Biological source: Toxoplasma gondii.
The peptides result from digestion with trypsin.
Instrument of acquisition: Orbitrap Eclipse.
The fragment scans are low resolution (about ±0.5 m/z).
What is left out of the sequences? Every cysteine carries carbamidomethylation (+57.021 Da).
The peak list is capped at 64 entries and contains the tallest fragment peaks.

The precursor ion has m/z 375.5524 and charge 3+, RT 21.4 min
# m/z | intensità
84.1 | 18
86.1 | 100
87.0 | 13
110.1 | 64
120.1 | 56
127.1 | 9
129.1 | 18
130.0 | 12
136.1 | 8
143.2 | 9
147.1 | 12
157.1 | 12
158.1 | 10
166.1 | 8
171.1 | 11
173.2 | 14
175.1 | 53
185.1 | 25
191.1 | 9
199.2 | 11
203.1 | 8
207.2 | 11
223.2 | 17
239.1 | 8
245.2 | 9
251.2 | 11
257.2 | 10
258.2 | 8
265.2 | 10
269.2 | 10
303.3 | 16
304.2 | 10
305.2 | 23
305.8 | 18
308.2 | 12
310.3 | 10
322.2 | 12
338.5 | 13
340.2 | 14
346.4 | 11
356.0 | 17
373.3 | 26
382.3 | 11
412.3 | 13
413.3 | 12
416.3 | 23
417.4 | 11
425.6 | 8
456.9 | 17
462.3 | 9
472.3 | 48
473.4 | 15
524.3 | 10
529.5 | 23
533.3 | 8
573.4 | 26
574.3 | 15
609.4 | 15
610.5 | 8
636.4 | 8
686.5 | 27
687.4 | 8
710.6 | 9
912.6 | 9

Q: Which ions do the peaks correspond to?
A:
immonium L/I	86.1
immonium H	110.1
y1-H2O	157.1
y1	175.1
a2	185.1
y5++ or y8+++	305.2
y6++	356.0
y3	373.3
y8++	456.9
y4	472.3
y4 13C	473.4
y5	609.4
y5 13C	610.5
y6	710.6
y8	912.6

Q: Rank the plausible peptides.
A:
  VLSDTHVVVR	confident, 99%

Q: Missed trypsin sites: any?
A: None present.